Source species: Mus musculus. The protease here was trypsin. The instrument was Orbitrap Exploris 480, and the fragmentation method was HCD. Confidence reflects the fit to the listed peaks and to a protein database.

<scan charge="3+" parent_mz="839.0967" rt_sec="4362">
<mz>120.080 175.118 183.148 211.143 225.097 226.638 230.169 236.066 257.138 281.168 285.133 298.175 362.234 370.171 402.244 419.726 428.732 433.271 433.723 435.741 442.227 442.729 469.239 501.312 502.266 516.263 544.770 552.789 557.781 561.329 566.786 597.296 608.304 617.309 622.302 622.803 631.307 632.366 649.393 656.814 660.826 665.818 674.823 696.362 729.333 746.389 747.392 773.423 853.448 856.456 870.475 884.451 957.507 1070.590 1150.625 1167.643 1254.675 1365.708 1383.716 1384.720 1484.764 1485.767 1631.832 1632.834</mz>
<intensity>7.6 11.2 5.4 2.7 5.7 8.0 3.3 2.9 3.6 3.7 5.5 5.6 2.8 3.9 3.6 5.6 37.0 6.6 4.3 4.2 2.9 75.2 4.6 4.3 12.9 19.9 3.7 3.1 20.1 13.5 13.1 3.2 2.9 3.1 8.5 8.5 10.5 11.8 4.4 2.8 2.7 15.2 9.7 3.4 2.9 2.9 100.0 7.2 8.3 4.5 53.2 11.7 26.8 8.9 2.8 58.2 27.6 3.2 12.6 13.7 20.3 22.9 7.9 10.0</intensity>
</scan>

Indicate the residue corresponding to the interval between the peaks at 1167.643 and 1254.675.
Here the gap is 87.032, a match for serine (S) with its residue mass of 87.032.

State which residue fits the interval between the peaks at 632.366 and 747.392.
They sit 115.026 apart, and that matches aspartate (D) (residue mass 115.027).

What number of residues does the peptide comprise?
21 residues in total.

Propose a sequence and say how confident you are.
1) [+304.2071]-GAQADHFTESPLSPGSQVQVR [99%]

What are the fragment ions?
120.08 Imm-F, 175.12 y1, 183.15 int. PL-CO, 211.14 int. PL, 257.14 int. HF-CO, 285.13 int. HF, 298.18 int. SPL, 362.23 b1, 370.17 int. PGSQ, 402.24 y3, 433.27 b2, 433.72 b6-H2O 2+, 435.74 y8 2+, 442.73 b6 2+, 469.24 int. PGSQV, 501.31 y4, 516.26 b7 2+, 557.78 b8-H2O 2+, 561.33 b3, 566.79 b8 2+, 597.30 int. PGSQVQ, 622.30 b9-H2O 2+, 622.80 b9-H2O 2+ iso1, 631.31 b9 2+, 632.37 b4, 665.82 b10-H2O 2+, 674.82 b10 2+, 747.39 b5, 773.42 y7, 853.45 y8-NH3, 856.46 a6, 870.48 y8, 884.45 b6, 957.51 y9, 1070.59 y10, 1150.63 y11-NH3, 1167.64 y11, 1254.68 y12, 1365.71 y13-H2O, 1383.72 y13, 1384.72 y13 iso1, 1484.76 y14, 1485.77 y14 iso1, 1631.83 y15, 1632.83 y15 iso1

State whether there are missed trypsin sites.
Zero missed sites.

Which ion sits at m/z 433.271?
Assignment for m/z 433.271: b2, i.e. the first 2 residues (GA), charge 1+.